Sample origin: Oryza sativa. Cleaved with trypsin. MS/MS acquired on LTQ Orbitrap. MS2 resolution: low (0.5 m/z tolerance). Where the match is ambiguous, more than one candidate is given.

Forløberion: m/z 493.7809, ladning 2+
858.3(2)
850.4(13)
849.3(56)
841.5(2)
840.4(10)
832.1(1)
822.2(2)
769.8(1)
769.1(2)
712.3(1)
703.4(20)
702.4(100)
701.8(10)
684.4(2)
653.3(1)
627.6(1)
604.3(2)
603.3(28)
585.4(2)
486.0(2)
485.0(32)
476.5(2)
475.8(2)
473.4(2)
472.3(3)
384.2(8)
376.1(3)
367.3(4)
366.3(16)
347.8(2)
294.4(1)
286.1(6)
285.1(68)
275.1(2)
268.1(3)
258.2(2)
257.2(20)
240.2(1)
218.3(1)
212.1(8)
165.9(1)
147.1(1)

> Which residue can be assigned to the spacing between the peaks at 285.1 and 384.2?
The spacing comes out at 99.1. That corresponds to valine (V), residue mass 99.1.

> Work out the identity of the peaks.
{"147.1": "y1", "376.1": "y4", "603.3": "y6", "702.4": "y7", "849.3": "y8", "285.1": "b2", "384.2": "b3", "840.4": "b8", "472.3": "y5-H2O", "585.4": "y6-H2O", "268.1": "b2-NH3", "366.3": "b3-H2O", "257.2": "y3-H2O or a2", "485.0": "precursor-H2O++", "367.3": "b3-H2O M+1", "604.3": "y6 M+1", "703.4": "y7 M+1", "841.5": "b8 M+1", "850.4": "y8 M+1"}

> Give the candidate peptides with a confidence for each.
HFVLNTGAK
Certainty: 99%
Close rivals: n/a

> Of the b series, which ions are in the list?
b2, b3 and b8.